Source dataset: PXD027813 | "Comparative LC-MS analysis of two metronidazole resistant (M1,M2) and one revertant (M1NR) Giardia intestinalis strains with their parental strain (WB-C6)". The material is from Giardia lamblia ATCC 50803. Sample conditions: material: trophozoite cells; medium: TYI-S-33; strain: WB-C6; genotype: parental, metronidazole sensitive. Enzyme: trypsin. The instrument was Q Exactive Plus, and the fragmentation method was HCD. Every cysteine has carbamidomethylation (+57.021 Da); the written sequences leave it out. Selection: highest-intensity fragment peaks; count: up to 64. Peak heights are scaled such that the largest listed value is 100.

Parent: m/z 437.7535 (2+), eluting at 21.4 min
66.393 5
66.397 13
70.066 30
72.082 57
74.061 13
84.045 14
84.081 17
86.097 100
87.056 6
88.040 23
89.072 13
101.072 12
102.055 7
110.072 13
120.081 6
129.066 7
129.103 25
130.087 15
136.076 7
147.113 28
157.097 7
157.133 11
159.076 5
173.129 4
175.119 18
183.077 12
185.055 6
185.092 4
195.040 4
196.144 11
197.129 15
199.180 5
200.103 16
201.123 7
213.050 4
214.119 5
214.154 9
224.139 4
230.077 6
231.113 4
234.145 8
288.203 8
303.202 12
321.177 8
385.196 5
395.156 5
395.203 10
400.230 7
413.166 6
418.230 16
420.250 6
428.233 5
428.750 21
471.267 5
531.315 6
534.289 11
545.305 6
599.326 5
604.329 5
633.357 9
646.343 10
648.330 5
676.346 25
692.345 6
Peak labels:
immonium V	72.082
immonium Q-NH3	84.045
immonium K-NH3	84.081
immonium L/I	86.097
immonium N	87.056
a(1)	101.072
y(1)-H2O	129.103
y(1)-NH3	130.087
y(1)	147.113
a(2)	214.154
b(2)-H2O	224.139
y(2)	234.145
y(3)	321.177
y(4)	420.250
prec-H2O++	428.750
y(5)	534.289
y(6)	633.357
Best hit: QIVNVSSK
Conf.: near certain
Other candidates: none found
Modifications: none; Chemical formula: C37H67N11O13; Theoretical neutral mass: 873.4920 Da; Precursor mass error: +0.5 ppm; Protein: 26S protease regulatory subunit 8 (GL50803_0017106, A8BJ82); Position in protein: 89-96; Protein's organism: Giardia intestinalis; Neutral mass: 873.492 Da